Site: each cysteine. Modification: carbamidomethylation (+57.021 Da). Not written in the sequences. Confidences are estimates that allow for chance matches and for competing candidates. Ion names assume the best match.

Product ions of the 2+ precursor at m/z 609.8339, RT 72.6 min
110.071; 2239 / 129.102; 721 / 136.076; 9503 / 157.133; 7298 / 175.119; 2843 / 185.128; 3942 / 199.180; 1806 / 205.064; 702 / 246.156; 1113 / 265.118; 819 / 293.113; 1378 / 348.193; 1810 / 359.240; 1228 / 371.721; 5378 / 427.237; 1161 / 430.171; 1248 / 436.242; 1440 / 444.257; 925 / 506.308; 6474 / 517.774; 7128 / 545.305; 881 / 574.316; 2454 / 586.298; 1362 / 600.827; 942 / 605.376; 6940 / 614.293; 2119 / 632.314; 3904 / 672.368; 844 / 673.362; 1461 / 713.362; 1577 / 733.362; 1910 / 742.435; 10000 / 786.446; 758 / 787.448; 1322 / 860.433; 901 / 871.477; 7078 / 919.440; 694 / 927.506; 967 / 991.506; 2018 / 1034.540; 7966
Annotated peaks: 175.119 [y1]; 246.156 [y2]; 359.240 [y3]; 506.308 [y4]; 605.376 [y5]; 742.435 [y6]; 371.721 [y6++]; 871.477 [y7]; 436.242 [y7++]; 1034.540 [y8]; 517.774 [y8++]; 574.316 [y9++]; 185.128 [b2]; 348.193 [b3]; 614.293 [b5]; 713.362 [b6]; 860.433 [b7]; 427.237 [y7-H2O++]; 157.133 [a2]; 586.298 [a5]; 600.827 [precursor-H2O++]; 265.118 [internal-YE-CO]; 293.113 [internal-YE]; 430.171 [internal-YEH]; 110.071 [imm(H)]; 136.076 [imm(Y)]
Candidate: ALYEHVFLAR, probability 99%
Bond coverage: 9 of 9
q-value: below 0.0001
Precursor neutral mass: 1217.653 Da
Residues the ladder does not order: none
Likely co-fragmented peptide: LLGM(ox)IQTPATR [z=2] - 444.257 [y4]; 545.305 [y5]; 673.362 [y6]; 786.446 [y7]

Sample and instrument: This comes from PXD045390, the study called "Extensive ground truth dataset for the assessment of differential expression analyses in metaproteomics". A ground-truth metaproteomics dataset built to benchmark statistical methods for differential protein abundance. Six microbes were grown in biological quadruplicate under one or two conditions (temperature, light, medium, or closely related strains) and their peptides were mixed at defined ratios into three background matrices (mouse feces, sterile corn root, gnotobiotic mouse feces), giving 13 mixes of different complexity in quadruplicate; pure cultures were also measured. Digestion protease: trypsin. The peptide ions were fragmented by HCD; the mass spectrometer was Orbitrap Exploris 480.